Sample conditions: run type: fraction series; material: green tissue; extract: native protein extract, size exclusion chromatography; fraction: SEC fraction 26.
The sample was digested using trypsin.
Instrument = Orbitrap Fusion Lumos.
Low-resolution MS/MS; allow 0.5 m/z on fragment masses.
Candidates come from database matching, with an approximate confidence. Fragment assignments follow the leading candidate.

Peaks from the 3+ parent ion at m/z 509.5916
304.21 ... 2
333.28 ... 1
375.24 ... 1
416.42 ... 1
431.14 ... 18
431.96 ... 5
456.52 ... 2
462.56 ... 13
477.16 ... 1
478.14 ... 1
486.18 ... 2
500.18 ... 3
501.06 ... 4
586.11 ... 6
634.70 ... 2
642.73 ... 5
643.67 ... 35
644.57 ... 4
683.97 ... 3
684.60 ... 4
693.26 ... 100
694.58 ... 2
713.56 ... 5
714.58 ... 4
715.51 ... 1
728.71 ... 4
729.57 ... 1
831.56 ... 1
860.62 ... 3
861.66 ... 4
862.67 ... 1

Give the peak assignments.
- y12+++, 462.56
- y13+++, 486.18
- y10++, 586.11
- y11++, 643.67
- y12-H2O++, 683.97
- y12++, 693.26
- y13++, 728.71

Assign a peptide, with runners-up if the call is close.
1. AAVDTNPEFQGHIK (0.99)

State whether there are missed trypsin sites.
The peptide contains none.

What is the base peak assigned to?
That's y12++ at m/z 693.26, in other words the last 12 residues (VDTNPEFQGHIK), charge 2+.

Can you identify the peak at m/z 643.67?
m/z 643.67 represents y11++, namely the last 11 residues (DTNPEFQGHIK), charge 2+.